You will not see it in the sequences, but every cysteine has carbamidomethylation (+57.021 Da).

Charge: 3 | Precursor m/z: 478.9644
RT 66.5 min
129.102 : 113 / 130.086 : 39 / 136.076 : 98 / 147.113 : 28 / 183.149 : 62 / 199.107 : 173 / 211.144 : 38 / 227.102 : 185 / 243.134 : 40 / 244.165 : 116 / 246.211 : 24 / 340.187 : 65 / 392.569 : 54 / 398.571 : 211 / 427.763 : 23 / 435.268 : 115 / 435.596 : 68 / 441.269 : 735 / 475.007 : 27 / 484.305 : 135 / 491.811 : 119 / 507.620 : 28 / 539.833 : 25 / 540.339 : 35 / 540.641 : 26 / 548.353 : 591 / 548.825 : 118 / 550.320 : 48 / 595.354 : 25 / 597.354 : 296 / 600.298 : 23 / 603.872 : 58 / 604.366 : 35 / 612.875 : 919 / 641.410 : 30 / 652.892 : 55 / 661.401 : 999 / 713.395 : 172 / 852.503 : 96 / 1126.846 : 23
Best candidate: LPEIIPRIAREK
Reliability: almost certain, 99%
Modifications: none
Mass error: -0.3 ppm
Explained intensity: 74%
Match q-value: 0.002
Species: Trichoplusia ni
Ions assigned: y11^2 = 661.401 | y10^2 = 612.875 | y11^3 = 441.269 | y9^2 = 548.353 | internal-PE = 227.102 | internal-PE-28 = 199.107 | y8^2 = 491.811 | y7^2 = 435.268 | y1-18 = 129.102 | y7-17 = 852.503 | b3 = 340.187 | a2 = 183.149 | y10-18^2 = 603.872 | y11-17^2 = 652.892 | internal-PEIIP = 550.320 | internal-EI = 243.134 | y1-17 = 130.086 | b2 = 211.144 | y10-17^2 = 604.366 | y1 = 147.113

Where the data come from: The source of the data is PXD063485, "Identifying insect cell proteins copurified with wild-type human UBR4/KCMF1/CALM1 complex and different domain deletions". Biological source: Trichoplusia ni. Sample conditions: strain: High Five cells; material: purified recombinant human UBR4/KCMF1/CALM1 complex with copurified insect proteins; extract: HisTrap affinity and size-exclusion purification. Cleaved with trypsin. Setup: Orbitrap Exploris 480, HCD.